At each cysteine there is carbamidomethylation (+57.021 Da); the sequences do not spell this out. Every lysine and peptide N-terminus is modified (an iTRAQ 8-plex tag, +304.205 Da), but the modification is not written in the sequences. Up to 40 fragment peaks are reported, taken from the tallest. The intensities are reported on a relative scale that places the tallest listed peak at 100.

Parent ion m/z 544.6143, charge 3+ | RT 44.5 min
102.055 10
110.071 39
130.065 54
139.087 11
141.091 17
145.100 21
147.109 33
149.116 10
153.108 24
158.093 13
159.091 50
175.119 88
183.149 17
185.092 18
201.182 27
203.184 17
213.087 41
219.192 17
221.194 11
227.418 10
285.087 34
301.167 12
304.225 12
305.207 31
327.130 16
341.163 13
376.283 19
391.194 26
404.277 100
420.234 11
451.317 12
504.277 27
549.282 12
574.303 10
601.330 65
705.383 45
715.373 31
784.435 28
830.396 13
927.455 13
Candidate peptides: {"VWDPDNPLTDR": 0.99}
Chemical formula: C65[13C]7H110N19[15N]O23
Calculated monoisotopic mass: 1630.8258 Da
Error: -2.9 ppm
Matched intensity: 57%
Order not fixed by the main ion series: W2-D3, T9-D10
Matched peaks: 158.093 y1-NH3+ | 159.091 imm(W) | 175.119 y1+ | 185.092 int. DP-CO | 213.087 int. DP | 301.167 y5++ | 327.130 int. PDN | 376.283 a1+ | 391.194 y3+ | 404.277 b1+ | 504.277 y4+ | 601.330 y5+ | 705.383 b3+ | 715.373 y6+ | 784.435 b4-H2O+ | 830.396 y7+ | 927.455 y8+

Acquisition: The sample was sourced from Capra hircus. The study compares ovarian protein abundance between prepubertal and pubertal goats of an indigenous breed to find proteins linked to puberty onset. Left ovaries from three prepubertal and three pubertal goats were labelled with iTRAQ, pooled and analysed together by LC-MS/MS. The sample: strain: Anhui white goat; material: ovary; itraq mix: prepubertal and pubertal ovaries. Protease used: trypsin. Analysis was carried out on Q Exactive HF.